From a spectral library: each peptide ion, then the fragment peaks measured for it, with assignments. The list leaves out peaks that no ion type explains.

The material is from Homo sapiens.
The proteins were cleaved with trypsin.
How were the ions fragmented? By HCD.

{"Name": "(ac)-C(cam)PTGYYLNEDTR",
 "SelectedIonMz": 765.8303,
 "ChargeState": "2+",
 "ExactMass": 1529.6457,
 "moz": [136.076,158.092,159.076,171.113,175.054,175.119,181.097,199.108,228.134,238.119,244.093,256.129,272.107,276.166,300.101,383.139,391.196,401.149,440.158,458.170,520.237,593.240,617.254,621.234,634.278,730.334,747.362,893.401,910.425,1073.487,1130.510,1213.553,1231.557,1328.613],
 "int": [19,6,6,6,47,21,5,9,7,9,6,8,24,100,17,10,16,17,23,23,11,14,5,11,28,6,43,7,76,39,92,5,62,43],
 "ion": ["imm(Y)","y1-NH3","TG internal","PT-CO internal","a1","y1","PT-H2O internal","PT internal","LN internal","PTG-H2O internal","NE internal","PTG internal","a2","y2","b2","b3-H2O","y3","b3","b4-H2O","b4","y4","a5","y5-NH3","b5","y5","y6-NH3","y6","y7-NH3","y7","y8","y9","y10-H2O","y10","y11"]}
Probability correct: 0.99

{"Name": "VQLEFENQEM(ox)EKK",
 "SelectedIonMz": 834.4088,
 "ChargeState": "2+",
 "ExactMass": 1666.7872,
 "moz": [120.083,129.103,130.087,147.114,200.141,211.110,214.155,228.136,242.153,243.111,243.136,275.210,341.221,371.195,470.265,551.285,599.783,655.787,680.341,688.840,720.841,776.356,784.881,802.410,825.406,922.439,987.478,1051.488,1134.552,1198.554,1263.593,1309.571,1327.602,1440.679],
 "int": [2,11,2,3,3,20,2,100,2,5,10,9,22,4,5,9,4,4,3,5,27,15,12,33,6,21,6,19,6,35,14,4,23,29],
 "ion": ["imm(F)","y1-H2O","y1-NH3","y1","a2","b2-NH3","QL-CO internal","b2","QL internal","NQ internal","LE internal","y2","b3","QLE internal","b4","y4","y9++","y10-NH3++","y5","y11-CH4SO++","y11++","y12-NH3++","y12++","prec-CH4SO++","prec-H2O++","y7","y8-CH4SO","y8","y9-CH4SO","y9","y10-CH4SO","y10-H2O","y10","y11"]}
Probability correct: 0.99